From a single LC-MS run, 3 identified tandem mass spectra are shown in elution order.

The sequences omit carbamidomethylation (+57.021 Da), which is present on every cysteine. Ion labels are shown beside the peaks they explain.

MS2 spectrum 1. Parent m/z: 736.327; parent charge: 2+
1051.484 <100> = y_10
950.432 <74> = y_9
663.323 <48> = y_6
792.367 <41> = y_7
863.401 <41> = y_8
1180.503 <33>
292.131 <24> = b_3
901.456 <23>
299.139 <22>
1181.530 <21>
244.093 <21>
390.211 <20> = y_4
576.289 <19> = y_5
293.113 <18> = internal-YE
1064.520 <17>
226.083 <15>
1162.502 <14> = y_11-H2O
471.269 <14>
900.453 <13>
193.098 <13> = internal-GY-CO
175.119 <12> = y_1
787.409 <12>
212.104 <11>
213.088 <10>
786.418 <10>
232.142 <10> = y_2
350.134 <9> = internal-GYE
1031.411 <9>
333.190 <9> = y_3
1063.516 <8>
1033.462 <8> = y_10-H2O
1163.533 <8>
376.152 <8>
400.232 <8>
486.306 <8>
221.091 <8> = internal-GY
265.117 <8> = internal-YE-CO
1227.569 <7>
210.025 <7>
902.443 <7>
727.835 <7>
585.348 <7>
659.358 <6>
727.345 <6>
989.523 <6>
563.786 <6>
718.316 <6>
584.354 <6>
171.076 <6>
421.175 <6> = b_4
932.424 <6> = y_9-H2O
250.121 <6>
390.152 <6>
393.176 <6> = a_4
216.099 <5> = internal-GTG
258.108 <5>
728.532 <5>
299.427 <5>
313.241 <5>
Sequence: AGYETSAESWGTGR
Estimated confidence: firm, 99%
Theoretical neutral mass: 1470.6375 Da | Matched intensity: 57%

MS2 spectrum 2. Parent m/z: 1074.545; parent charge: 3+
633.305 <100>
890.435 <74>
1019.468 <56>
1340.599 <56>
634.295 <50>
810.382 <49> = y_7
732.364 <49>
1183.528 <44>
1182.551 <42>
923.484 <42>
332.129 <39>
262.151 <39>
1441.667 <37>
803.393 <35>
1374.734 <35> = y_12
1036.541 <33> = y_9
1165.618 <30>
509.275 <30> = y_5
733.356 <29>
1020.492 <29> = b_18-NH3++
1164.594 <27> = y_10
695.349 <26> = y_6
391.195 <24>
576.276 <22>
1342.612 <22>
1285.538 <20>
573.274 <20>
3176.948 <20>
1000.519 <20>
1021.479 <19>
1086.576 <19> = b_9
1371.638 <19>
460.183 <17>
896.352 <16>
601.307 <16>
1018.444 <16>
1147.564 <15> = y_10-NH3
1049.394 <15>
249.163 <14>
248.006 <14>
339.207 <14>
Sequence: DLKPENILYVDNTEDSPIQIIDWGFASK via the M+1 peak
Estimated confidence: good, 90%
Theoretical neutral mass: 3219.5976 Da | Matched intensity: 20%

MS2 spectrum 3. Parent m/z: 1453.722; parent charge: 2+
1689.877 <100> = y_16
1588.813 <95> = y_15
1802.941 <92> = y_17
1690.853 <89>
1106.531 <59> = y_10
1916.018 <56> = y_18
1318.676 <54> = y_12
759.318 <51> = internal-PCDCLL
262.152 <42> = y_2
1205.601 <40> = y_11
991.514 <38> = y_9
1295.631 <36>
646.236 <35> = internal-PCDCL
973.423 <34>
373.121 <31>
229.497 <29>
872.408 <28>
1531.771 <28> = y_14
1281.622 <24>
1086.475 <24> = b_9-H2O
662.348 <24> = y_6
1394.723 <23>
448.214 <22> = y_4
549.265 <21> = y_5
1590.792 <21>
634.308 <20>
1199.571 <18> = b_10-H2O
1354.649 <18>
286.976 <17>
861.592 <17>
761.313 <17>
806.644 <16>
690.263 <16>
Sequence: MTLPCDCLLLTGNVLVDESLLTGESR
Estimated confidence: firm, 99%
Theoretical neutral mass: 2905.4235 Da | Matched intensity: 65%

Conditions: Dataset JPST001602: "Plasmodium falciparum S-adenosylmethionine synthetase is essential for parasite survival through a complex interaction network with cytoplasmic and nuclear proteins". Experimental condition: organism: Plasmodium falciparum; strain: NF54; extract: streptavidin pull-down of biotinylated proteins; method: nanoLC-MS/MS Orbitrap Exploris 480 DDA positive mode. Cleaved with trypsin. Method used for fragmentation: HCD.